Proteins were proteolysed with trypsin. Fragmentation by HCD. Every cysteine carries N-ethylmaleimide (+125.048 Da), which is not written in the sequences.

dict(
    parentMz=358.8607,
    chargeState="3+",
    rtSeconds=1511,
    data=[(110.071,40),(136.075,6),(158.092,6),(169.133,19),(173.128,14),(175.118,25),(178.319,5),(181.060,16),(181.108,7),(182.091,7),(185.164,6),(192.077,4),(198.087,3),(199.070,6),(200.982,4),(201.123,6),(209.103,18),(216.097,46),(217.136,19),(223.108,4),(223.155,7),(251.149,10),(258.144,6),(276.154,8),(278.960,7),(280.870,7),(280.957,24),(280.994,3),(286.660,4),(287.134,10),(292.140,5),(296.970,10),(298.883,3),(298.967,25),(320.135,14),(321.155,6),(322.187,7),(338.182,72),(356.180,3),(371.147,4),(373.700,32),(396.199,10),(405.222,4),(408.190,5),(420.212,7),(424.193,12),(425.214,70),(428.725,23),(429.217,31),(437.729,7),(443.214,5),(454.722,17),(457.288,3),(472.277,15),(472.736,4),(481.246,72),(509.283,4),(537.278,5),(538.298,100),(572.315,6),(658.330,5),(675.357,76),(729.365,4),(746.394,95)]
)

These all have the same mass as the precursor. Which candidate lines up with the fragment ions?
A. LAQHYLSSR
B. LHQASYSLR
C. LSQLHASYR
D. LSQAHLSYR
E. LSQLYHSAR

LSQAHLSYR, labeled D. Series b and y, matched ions: 2 for A, 5 for B, 8 for C, 11 for D and 6 for E.

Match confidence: 0.99
Annotation: 110.071: immonium H | 136.075: immonium Y | 158.092: y1-NH3 | 173.128: a2 | 175.118: y1 | 181.108: int. AH-CO | 198.087: int. SQ-H2O | 201.123: b2 | 209.103: int. AH | 216.097: int. SQ | 223.155: int. HL-CO | 251.149: int. HL | 287.134: int. SQA | 321.155: y2-NH3 | 322.187: int. AHL | 338.182: y2 | 373.700: y6^2+ | 408.190: y3-NH3 | 424.193: int. SQAH | 425.214: y3 | 428.725: y7-H2O^2+ | 429.217: y7-NH3^2+ | 437.729: y7^2+ | 472.736: y8-NH3^2+ | 481.246: y8^2+ | 509.283: a5 | 537.278: b5 | 538.298: y4 | 658.330: y5-NH3 | 675.357: y5 | 729.365: y6-NH3 | 746.394: y6